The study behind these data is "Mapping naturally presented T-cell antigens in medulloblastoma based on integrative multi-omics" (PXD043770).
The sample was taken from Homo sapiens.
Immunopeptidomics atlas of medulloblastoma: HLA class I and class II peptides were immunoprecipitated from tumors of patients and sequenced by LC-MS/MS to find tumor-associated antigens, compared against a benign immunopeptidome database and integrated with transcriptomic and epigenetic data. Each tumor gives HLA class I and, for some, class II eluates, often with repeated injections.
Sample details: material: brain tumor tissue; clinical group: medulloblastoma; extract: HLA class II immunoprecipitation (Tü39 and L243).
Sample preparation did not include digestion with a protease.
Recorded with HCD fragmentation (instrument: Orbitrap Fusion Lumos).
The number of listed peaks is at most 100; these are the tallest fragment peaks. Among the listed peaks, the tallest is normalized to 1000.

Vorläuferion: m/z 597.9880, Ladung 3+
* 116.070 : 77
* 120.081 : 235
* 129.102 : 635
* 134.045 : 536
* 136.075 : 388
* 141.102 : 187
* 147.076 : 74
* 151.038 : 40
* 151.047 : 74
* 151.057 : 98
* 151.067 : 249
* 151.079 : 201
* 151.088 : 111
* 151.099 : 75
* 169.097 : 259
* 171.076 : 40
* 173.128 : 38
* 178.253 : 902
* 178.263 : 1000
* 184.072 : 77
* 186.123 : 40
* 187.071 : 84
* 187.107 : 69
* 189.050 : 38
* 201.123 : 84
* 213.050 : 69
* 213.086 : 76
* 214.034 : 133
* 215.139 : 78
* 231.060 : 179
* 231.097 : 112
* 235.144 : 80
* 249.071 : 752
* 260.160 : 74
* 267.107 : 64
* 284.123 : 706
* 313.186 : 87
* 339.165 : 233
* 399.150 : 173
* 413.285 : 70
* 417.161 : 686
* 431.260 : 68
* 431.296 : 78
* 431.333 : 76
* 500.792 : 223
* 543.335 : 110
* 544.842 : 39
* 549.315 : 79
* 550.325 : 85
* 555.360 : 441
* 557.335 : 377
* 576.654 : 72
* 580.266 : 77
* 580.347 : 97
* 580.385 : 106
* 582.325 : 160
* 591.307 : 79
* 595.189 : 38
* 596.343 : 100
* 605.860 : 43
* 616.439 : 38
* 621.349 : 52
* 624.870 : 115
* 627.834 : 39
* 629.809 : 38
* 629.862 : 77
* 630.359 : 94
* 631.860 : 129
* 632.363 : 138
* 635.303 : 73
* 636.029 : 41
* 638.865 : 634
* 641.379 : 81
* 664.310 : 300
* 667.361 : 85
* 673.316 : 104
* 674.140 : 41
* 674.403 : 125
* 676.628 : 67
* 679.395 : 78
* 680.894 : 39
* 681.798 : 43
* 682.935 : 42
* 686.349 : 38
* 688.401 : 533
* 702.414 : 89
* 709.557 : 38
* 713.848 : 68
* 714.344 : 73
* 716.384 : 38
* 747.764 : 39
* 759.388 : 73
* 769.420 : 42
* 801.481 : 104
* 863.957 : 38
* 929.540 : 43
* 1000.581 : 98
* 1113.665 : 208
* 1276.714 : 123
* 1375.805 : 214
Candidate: KKGSITSVQAIYVPADD (0.99)
Elemental formula: C79H130N20O27
Error: +0.4 ppm
Explained intensity: 44%
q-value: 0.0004
Source protein: ATP synthase F(1) complex subunit beta, mitochondrial (ATP5F1B, P06576)
Organism: Homo sapiens
Peak identities: [(249.071, "y2"), (284.123, "int PAD"), (417.161, "y4"), (129.102, "b2++"), (638.865, "b12++"), (134.045, "y1"), (688.401, "b13++"), (136.075, "Y immonium"), (557.335, "b11++"), (500.792, "b10++"), (1375.805, "b13"), (1113.665, "b11"), (231.060, "y2-H2O"), (399.150, "y4-H2O"), (1276.714, "b12"), (801.481, "b8"), (1000.581, "b10"), (630.359, "b12-H2O++ isotope"), (702.414, "b7"), (313.186, "int QAI"), (679.395, "b13-H2O++"), (629.862, "b12-H2O++"), (929.540, "b9")]